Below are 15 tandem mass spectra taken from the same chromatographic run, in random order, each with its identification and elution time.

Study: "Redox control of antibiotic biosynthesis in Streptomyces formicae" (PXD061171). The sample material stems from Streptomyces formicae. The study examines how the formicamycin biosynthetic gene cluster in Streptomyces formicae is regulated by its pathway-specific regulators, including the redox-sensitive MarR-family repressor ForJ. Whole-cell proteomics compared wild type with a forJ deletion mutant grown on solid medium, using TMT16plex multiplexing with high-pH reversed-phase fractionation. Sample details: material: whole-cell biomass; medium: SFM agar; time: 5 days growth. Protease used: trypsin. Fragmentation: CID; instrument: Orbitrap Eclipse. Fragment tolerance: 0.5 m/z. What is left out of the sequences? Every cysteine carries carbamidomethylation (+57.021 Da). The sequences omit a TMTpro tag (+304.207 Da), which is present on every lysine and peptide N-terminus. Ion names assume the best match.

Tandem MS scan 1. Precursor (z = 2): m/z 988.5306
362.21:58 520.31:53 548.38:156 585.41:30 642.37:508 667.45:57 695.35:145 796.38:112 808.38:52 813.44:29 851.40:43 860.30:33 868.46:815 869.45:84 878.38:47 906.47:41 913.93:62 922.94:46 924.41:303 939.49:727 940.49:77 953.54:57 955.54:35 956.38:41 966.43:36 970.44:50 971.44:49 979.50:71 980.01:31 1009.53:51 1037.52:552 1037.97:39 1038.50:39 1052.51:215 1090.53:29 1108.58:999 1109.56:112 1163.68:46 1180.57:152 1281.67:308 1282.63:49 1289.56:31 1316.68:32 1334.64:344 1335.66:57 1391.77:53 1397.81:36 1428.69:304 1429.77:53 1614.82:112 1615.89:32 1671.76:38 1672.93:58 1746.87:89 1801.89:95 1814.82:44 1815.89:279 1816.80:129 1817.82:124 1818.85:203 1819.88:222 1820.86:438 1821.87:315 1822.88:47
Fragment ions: y5 (585.41); y6 (642.37); y8 (868.46); y9 (939.49); y10 (1052.51); y11 (1180.57); y12 (1281.67); y13 (1428.69); y14 (1614.82); b1 (362.21); b2 (548.38); b3 (695.35); b4 (796.38); b5 (924.41); b6 (1037.52); b7 (1108.58); b9 (1334.64); b10 (1391.77); b13 (1672.93); b14 (1801.89); y8-17 (851.40); y11-17 (1163.68); b5-18 (906.47); b7-18 (1090.53); b9-18 (1316.68); a2 (520.31); a3 (667.45); a6 (1009.53); parent-18(2+) (979.50); y8 isotope (869.45); y9 isotope (940.49); b7 isotope (1109.56); y12 isotope (1282.63); b9 isotope (1335.66); y13 isotope (1429.77); y14 isotope (1615.89)
Candidate: GWFTQIAPEGPLAER (confident)
Elution time: 90.1 minutes

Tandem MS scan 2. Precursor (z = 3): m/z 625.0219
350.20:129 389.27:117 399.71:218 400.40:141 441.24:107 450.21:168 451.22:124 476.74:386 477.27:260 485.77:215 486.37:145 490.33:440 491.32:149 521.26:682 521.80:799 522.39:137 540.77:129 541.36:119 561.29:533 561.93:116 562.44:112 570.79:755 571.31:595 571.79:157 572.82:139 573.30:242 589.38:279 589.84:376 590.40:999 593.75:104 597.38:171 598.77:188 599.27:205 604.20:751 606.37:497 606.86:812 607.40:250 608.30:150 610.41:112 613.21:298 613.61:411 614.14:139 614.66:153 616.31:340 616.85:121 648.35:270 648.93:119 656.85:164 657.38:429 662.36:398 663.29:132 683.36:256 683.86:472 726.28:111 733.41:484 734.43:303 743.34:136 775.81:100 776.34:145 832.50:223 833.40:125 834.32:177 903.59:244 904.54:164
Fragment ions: y3 (389.27); y4 (490.33); y5 (561.29); y6 (662.36); y7 (733.41); y8 (832.50); y9 (903.59); b4(2+) (350.20); b5(2+) (399.71); b6(2+) (450.21); b7(2+) (485.77); b8(2+) (521.26); b9(2+) (570.79); b10(2+) (606.37); b11(2+) (656.85); y4 isotope (491.32); y6 isotope (663.29); y8 isotope (833.40); y9 isotope (904.54)
Candidate: GHEAVTAAVATATTLR (confident)
Elution time: 64.1 minutes

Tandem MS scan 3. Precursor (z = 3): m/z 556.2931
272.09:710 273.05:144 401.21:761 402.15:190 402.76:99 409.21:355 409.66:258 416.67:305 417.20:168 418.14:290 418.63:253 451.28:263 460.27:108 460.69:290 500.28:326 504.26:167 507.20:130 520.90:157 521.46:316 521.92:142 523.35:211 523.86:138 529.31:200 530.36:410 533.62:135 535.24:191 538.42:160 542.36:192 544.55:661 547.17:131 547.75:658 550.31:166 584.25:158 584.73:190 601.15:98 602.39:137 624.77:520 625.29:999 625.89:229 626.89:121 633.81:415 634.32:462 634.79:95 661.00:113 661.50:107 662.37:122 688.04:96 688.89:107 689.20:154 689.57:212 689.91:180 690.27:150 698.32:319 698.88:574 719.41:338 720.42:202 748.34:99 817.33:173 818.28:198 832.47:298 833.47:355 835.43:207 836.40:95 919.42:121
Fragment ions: y2 (272.09); y3 (401.21); y4 (500.28); y6 (748.34); y7 (835.43); y7(2+) (418.14); b4 (719.41); b5 (832.47); b6 (919.42); b6(2+) (460.27); b9(2+) (634.32); b10(2+) (698.32); b8(2+) or y5-17 (584.25); parent-18(3+) (550.31); y3 isotope (402.15); b4 isotope (720.42); y7 isotope (836.40)
Candidate: AIDDISM(+15.99)TVEPR (confident)
Elution time: 65.5 minutes

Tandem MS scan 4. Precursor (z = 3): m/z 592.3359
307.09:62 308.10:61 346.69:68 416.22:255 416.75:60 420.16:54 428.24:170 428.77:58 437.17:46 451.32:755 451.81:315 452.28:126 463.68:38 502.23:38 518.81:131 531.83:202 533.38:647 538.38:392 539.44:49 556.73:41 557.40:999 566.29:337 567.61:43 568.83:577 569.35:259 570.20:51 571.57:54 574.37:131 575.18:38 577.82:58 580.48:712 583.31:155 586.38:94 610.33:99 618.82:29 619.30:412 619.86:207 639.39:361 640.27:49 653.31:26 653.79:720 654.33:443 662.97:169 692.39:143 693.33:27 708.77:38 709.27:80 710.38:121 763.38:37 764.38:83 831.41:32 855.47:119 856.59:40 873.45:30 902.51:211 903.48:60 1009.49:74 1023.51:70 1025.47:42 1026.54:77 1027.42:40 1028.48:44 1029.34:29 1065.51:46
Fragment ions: y1 (451.32); y2 (538.38); y3 (639.39); y4 (710.38); y5 (873.45); b6 (831.41); b6(2+) (416.22); b7 (902.51); b7(2+) (451.81); b8 (1065.51); b8(2+) (533.38); b9(2+) (568.83); b10(2+) (619.30); b11(2+) (662.97); y4-18 (692.39); y5-18 (855.47); b10-18(2+) (610.33); b11-18(2+) (653.79); parent-18(3+) (586.38); y2 isotope (539.44); y3 isotope (640.27); y4-18 isotope (693.33); y5-18 isotope (856.59); b7 isotope (903.48)
Candidate: NGVANAAYATSK (confident)
Elution time: 52.3 minutes

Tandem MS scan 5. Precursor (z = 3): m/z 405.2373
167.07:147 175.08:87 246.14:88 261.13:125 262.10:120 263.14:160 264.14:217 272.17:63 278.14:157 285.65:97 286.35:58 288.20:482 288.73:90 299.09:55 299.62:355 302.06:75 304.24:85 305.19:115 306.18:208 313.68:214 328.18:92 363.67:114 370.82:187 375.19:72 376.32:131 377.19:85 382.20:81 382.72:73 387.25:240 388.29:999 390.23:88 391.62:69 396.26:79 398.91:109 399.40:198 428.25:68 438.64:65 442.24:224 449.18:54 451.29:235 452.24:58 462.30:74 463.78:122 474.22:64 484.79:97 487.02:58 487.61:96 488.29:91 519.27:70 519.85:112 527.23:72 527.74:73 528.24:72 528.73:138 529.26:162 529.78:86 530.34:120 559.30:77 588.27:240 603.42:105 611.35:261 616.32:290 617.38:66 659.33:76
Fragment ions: y1 (175.08); y2 (246.14); y3 (375.19); y4 (474.22); y5 (588.27); y6 (659.33); b1 (442.24); b2(2+) (278.14); b3(2+) (313.68); b4(2+) (370.82); b6(2+) (484.79); parent-18(3+) (399.40)
Candidate: HLANVEAR (confident)
Elution time: 39.6 minutes

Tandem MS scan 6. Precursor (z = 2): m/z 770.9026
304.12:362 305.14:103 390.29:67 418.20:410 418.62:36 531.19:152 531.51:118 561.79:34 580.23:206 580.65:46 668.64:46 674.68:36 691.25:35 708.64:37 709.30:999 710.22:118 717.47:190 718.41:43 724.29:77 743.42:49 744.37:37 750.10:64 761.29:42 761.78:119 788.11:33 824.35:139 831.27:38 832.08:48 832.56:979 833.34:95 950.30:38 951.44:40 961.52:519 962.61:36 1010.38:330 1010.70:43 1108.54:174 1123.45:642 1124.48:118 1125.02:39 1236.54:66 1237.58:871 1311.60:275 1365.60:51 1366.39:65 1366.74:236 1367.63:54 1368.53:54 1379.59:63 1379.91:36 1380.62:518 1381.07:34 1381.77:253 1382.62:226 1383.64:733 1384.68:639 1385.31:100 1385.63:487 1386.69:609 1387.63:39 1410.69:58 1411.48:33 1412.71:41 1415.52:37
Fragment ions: y2 (304.12); y4 (580.23); y5 (709.30); y6 (824.35); y7 (1010.38); y8 (1123.45); b1 (418.20); b2 (531.19); b3 (717.47); b4 (832.56); b5 (961.52); b6 (1108.54); b7 (1237.58); b8 (1366.74); y5-18 (691.25); a1 (390.29); parent-18(2+) (761.78); y5 isotope (710.22); b3 isotope (718.41); b5 isotope (962.61); y8 isotope (1124.48); b8 isotope (1367.63)
Candidate: LLWDEFEER (confident)
Elution time: 91.8 minutes

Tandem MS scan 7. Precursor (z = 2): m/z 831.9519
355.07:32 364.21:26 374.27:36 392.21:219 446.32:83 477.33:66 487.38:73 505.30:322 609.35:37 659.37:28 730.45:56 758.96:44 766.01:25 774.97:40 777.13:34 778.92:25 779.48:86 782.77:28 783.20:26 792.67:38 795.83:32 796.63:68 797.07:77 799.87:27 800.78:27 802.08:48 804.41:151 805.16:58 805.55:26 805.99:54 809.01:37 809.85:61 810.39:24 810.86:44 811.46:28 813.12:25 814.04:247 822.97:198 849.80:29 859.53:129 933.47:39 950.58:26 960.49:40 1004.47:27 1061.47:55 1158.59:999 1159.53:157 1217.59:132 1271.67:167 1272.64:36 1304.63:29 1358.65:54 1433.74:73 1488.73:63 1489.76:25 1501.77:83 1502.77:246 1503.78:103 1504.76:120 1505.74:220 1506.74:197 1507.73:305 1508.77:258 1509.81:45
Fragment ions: y4 (446.32); y7 (804.41); y8 (933.47); y9 (1004.47); y10 (1061.47); y11 (1158.59); y12 (1271.67); b1 (392.21); b2 (505.30); b4 (659.37); b5 (730.45); b6 (859.53); b7 (960.49); b9 (1217.59); b10 (1304.63); b12 (1488.73); b2-18 (487.38); a1 (364.21); a2 (477.33); parent-18(2+) (822.97); y11 isotope (1159.53); y12 isotope (1272.64); b12 isotope (1489.76)
Candidate: SLPGAETQESIAR (confident)
Elution time: 54.4 minutes

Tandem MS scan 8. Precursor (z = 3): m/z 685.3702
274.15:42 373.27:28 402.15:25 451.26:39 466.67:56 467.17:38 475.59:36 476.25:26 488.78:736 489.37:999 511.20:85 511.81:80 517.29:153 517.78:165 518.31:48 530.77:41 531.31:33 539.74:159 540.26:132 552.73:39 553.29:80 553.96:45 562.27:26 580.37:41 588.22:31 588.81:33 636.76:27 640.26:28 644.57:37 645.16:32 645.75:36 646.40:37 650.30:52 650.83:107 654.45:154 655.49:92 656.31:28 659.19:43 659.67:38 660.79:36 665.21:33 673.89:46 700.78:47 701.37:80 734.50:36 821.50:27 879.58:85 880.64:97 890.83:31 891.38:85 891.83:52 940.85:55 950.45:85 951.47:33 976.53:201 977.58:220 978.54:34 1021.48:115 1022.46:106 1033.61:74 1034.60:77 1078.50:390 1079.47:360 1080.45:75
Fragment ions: y2 (274.15); y3 (373.27); y6 (654.45); y9 (879.58); y10 (976.53); y10(2+) (488.78); y11 (1033.61); y11(2+) (517.78); y12(2+) (553.29); b2 (562.27); b4 (734.50); b5 (821.50); b6 (950.45); b7 (1021.48); b7(2+) (511.20); b8 (1078.50); b8(2+) (539.74); b10(2+) (636.76); b16(2+) (891.38); b6 isotope (951.47)
Candidate: AWDGSEAGPPGAPALVVR (confident)
Elution time: 74.8 minutes

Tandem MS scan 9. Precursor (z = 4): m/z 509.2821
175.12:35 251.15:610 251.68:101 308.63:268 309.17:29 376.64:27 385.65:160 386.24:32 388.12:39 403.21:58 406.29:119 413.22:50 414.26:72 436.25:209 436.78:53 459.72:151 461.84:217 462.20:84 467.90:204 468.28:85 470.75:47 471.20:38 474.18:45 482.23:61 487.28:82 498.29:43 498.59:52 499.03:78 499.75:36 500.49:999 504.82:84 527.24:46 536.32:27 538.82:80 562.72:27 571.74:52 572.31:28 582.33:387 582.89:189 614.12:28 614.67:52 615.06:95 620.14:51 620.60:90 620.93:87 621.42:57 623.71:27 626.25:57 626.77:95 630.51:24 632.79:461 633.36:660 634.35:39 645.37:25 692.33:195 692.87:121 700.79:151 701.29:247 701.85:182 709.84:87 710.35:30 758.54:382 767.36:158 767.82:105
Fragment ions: y1 (175.12); y4(2+) (251.15); y8(2+) (482.23); y9(2+) (538.82); y10(2+) (582.33); y11(2+) (632.79); b1 (406.29); b3 (633.36); b4(2+) (385.65); b5(2+) (436.25); b7(2+) (536.32); b9(2+) (645.37); b10(2+) (709.84); b11(2+) (767.36); b14(3+) (620.93); b2-18 (487.28); b11-18(2+) (758.54); b3 isotope (634.35)
Candidate: TVQHTSLAFEDGLRR (confident)
Elution time: 56.1 minutes

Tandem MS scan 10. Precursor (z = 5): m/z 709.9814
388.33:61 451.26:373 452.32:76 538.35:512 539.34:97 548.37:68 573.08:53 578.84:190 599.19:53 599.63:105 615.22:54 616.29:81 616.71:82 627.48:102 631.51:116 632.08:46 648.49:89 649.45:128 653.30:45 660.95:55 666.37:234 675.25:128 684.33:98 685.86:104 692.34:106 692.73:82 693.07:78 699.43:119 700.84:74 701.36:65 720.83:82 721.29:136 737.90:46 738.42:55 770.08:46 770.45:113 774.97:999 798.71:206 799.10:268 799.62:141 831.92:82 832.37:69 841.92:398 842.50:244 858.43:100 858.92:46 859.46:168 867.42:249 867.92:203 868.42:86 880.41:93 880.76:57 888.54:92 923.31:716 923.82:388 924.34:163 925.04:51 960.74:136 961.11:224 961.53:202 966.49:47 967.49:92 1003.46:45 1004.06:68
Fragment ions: y1 (451.26); y2 (538.35); y3 (666.37); b10(2+) (653.30); b13(2+) (831.92); b14(2+) (867.42); b15(2+) (923.82); b18(3+) (841.92); b20(3+) (923.31); b3-18 (616.29); y1 isotope (452.32); y2 isotope (539.34)
Candidate: ESLAYAAGHTLDEALDKEDELQSK (confident)
Elution time: 89.2 minutes

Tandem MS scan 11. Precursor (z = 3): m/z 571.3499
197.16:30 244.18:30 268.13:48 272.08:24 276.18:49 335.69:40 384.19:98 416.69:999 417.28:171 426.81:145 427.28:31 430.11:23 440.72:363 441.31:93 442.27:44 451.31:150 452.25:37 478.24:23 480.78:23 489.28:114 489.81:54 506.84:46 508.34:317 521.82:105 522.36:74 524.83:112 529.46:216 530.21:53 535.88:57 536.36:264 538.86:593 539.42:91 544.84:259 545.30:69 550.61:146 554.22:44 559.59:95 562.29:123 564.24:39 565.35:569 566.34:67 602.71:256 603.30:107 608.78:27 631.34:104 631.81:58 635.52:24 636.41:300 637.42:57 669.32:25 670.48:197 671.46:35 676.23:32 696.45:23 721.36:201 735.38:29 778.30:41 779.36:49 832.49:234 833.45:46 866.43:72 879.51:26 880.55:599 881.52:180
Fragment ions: y1 (451.31); y2 (508.34); y3 (565.35); y4 (636.41); y5 (735.38); y6 (832.49); y6(2+) (416.69); y8(2+) (521.82); b3 (670.48); b3(2+) (335.69); b4(2+) (384.19); b5 (880.55); b5(2+) (440.72); b6(2+) (489.28); b7(2+) (538.86); b9(2+) (602.71); b10(2+) (631.34); y1 isotope (452.25); y3 isotope (566.34); y4 isotope (637.42); b3 isotope (671.46); y6 isotope (833.45); b5 isotope (881.52)
Candidate: HIDPLPVAGGK (confident)
Elution time: 63.3 minutes

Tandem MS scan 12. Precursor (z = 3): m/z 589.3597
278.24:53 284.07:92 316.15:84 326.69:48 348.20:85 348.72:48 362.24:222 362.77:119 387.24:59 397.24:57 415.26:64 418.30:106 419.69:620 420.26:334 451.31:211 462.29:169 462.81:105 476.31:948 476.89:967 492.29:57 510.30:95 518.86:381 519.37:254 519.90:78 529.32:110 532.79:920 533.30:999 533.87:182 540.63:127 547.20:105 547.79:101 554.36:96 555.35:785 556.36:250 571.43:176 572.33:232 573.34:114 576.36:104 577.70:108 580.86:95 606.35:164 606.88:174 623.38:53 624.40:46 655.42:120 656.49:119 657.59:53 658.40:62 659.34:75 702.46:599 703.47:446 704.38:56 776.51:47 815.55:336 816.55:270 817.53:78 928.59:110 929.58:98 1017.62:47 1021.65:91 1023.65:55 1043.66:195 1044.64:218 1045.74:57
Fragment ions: y4 (492.29); y6 (702.46); y7 (815.55); y8 (928.59); y9 (1043.66); y11(2+) (606.35); b1 (418.30); b2 (555.35); b2(2+) (278.24); b3(2+) (326.69); b4(2+) (362.24); b5(2+) (419.69); b6(2+) (476.31); b7(2+) (533.30); y5-18 (571.43); y5-17 (572.33); b2 isotope (556.36); y5-17 isotope (573.34)
Candidate: LHPADLILPAFVR (confident)
Elution time: 94.6 minutes

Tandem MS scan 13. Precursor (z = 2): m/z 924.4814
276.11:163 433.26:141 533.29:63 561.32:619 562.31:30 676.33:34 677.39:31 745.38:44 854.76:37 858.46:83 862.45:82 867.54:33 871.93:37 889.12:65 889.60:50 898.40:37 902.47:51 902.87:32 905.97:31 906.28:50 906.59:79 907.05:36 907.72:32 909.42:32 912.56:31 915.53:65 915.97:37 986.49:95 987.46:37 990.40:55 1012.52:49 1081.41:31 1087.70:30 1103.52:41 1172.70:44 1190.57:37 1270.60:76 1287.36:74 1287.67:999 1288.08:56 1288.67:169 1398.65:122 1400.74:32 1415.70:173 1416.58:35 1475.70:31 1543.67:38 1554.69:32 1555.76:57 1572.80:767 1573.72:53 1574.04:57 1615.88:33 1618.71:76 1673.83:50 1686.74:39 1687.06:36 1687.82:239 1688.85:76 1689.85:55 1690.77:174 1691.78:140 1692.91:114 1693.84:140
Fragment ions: y2 (276.11); y6 (676.33); y7 (862.45); y8 (990.40); y9 (1103.52); y10 (1190.57); y12 (1415.70); b1 (433.26); b4 (745.38); b5 (858.46); b6 (986.49); b7 (1172.70); b9 (1400.74); b11 (1572.80); b12 (1673.83); y12-17 (1398.65); b11-18 (1554.69); b11-17 (1555.76); a2 (533.29); y5 or b2 (561.32); y11 or b8 (1287.67); parent-18(2+) (915.53); b6 isotope (987.46); y12 isotope (1416.58); b11 isotope (1573.72)
Candidate: QQPSLQWDLGDTR (confident)
Elution time: 72.3 minutes

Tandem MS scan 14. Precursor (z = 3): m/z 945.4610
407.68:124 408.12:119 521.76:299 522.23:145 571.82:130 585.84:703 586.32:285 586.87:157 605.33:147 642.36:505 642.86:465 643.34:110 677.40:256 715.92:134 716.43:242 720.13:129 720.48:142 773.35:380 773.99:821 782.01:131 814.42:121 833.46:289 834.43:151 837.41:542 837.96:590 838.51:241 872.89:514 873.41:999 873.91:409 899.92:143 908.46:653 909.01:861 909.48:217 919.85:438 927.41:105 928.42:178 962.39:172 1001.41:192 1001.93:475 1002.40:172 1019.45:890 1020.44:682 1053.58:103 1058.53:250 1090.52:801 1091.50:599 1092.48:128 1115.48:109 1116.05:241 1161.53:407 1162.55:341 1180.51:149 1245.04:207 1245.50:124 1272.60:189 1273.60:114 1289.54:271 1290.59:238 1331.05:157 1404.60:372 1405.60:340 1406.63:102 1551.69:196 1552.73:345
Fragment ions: y5 (605.33); y7 (833.46); y8 (962.39); y9 (1019.45); y10 (1090.52); y11 (1161.53); y12 (1289.54); y13 (1404.60); y14 (1551.69); b4 (677.40); b5 (814.42); b5(2+) (407.68); b6 (927.41); b7(2+) (521.76); b8(2+) (585.84); b9(2+) (642.36); b10(2+) (715.92); b11(2+) (773.35); b12(2+) (837.41); b13(2+) (873.41); b14(2+) (908.46); b17(2+) (1058.53); b18(2+) (1115.48); b19(2+) (1180.51); b20(2+) (1245.04); b22(2+) (1331.05); y12-17 (1272.60); y19(3+) or y6 (720.13); b14-17(2+) or b14-18(2+) (899.92); b15-17(2+) or b15-18(2+) (928.42); y9-18 or b16(2+) (1001.41); y7 isotope (834.43); y9 isotope (1020.44); y10 isotope (1091.50); y11 isotope (1162.55); y12-17 isotope (1273.60); y12 isotope (1290.59); y13 isotope (1405.60)
Candidate: VGTDHIDQLFDQAAGELDEETAR (confident)
Elution time: 89.2 minutes

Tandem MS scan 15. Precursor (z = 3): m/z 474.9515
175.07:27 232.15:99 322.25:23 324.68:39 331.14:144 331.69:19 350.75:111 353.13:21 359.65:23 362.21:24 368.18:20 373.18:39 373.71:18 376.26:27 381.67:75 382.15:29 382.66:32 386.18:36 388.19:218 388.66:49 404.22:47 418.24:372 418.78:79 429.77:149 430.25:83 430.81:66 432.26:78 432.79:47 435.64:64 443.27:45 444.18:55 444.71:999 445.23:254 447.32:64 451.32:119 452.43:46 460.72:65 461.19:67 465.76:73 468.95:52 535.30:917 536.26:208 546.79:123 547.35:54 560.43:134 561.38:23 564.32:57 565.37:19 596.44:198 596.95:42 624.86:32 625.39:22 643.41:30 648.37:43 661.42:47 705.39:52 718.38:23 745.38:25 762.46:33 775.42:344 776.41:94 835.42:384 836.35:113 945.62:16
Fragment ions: y1 (175.07); y2 (232.15); y3 (331.14); y5 (535.30); y6 (648.37); y6(2+) (324.68); y7 (705.39); y8 (762.46); y8(2+) (381.67); y9(2+) (432.26); b1 (404.22); b3 (560.43); b4 (661.42); b5 (718.38); b6 (775.42); b6(2+) (388.19); b7(2+) (444.71); b8 (945.62); b9(2+) (546.79); b10(2+) (596.44); b11(2+) (624.86); b2-18 (443.27); b4-18 (643.41); a1 (376.26); y5 isotope (536.26); b3 isotope (561.38); b6 isotope (776.41)
Candidate: VGVTGGLGFVGR (confident)
Elution time: 74.5 minutes